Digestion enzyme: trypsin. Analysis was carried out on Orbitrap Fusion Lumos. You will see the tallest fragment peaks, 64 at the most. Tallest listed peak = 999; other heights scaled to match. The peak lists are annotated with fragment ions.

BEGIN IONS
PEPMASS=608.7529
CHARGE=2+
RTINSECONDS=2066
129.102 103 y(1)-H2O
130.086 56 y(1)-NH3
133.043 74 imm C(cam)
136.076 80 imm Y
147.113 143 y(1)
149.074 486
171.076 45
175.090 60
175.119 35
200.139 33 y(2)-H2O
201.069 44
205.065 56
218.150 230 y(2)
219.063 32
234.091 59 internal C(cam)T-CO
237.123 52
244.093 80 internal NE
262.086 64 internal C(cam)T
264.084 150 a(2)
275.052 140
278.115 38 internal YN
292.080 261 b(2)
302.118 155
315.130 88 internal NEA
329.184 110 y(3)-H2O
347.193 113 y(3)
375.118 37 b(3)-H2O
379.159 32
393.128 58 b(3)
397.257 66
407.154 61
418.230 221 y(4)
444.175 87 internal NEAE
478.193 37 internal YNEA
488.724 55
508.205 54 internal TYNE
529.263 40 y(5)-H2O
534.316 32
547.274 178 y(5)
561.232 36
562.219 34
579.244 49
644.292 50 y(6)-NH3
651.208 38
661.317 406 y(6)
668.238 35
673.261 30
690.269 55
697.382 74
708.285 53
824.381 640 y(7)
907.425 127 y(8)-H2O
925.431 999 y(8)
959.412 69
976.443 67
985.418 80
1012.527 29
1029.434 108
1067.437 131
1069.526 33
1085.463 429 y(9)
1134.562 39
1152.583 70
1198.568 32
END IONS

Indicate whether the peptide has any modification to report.
Yes, namely carbamidomethylation on C2.

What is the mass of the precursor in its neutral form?
Computed: 1215.491 Da. Method: (m/z − 1.00728) × 2.

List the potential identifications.
MC(cam)TYNEAEAK (confidence 0.99)
Probable second peptide in the scan: M(ox)GSEVYHHLK [z=2] - b(2) 205.065, y(3) 397.257, y(4) 534.316, y(5) 697.382, y(8) 1012.527